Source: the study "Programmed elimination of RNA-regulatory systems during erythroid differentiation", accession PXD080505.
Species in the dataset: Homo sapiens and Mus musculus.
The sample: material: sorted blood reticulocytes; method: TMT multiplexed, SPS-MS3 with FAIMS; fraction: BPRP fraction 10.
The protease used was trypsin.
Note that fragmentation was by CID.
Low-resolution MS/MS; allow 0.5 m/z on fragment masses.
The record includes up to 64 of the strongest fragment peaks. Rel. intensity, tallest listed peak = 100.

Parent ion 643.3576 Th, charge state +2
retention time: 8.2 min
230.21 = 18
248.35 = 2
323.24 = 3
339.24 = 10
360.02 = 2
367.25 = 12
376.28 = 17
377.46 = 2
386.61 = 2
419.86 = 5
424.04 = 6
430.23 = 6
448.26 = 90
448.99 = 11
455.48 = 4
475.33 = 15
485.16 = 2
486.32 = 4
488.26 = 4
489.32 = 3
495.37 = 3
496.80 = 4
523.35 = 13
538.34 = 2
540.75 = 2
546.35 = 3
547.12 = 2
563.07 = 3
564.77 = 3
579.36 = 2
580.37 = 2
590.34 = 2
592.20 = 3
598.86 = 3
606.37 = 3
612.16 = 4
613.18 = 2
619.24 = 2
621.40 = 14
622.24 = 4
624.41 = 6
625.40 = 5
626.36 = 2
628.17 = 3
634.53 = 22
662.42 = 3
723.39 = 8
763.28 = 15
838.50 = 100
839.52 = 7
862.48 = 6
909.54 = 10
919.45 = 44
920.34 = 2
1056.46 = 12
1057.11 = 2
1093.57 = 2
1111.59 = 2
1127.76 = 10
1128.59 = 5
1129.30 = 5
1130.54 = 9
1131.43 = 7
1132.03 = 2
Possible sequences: {"[+229.1629]-HGVTVDATTR": "99%"}
PTMs: a TMT 6/10/11-plex tag on the N-terminus; Calculated mass: 1284.6989 Da; Precursor mass error: +1.4 ppm; From protein: Ankyrin-1 (Ank1, Q02357); Protein positions: 686-695
Fragment ions:
230.21 = 18 n/a
248.35 = 2 n/a
323.24 = 3 n/a
339.24 = 10 a1
360.02 = 2 n/a
367.25 = 12 b1
376.28 = 17 n/a
377.46 = 2 n/a
386.61 = 2 n/a
419.86 = 5 n/a
424.04 = 6 n/a
430.23 = 6 y4-H2O
448.26 = 90 y4
448.99 = 11 n/a
455.48 = 4 n/a
475.33 = 15 n/a
485.16 = 2 n/a
486.32 = 4 n/a
488.26 = 4 n/a
489.32 = 3 n/a
495.37 = 3 a3
496.80 = 4 n/a
523.35 = 13 b3
538.34 = 2 n/a
540.75 = 2 n/a
546.35 = 3 y5-NH3
547.12 = 2 n/a
563.07 = 3 n/a
564.77 = 3 n/a
579.36 = 2 n/a
580.37 = 2 n/a
590.34 = 2 n/a
592.20 = 3 n/a
598.86 = 3 n/a
606.37 = 3 b4-H2O
612.16 = 4 n/a
613.18 = 2 n/a
619.24 = 2 n/a
621.40 = 14 n/a
622.24 = 4 n/a
624.41 = 6 b4
625.40 = 5 n/a
626.36 = 2 n/a
628.17 = 3 n/a
634.53 = 22 precursor-H2O++
662.42 = 3 y6
723.39 = 8 b5
763.28 = 15 y7
838.50 = 100 b6
839.52 = 7 b6 13C
862.48 = 6 y8
909.54 = 10 b7
919.45 = 44 y9
920.34 = 2 y9 13C
1056.46 = 12 n/a
1057.11 = 2 n/a
1093.57 = 2 b9-H2O
1111.59 = 2 b9
1127.76 = 10 n/a
1128.59 = 5 n/a
1129.30 = 5 n/a
1130.54 = 9 n/a
1131.43 = 7 n/a
1132.03 = 2 n/a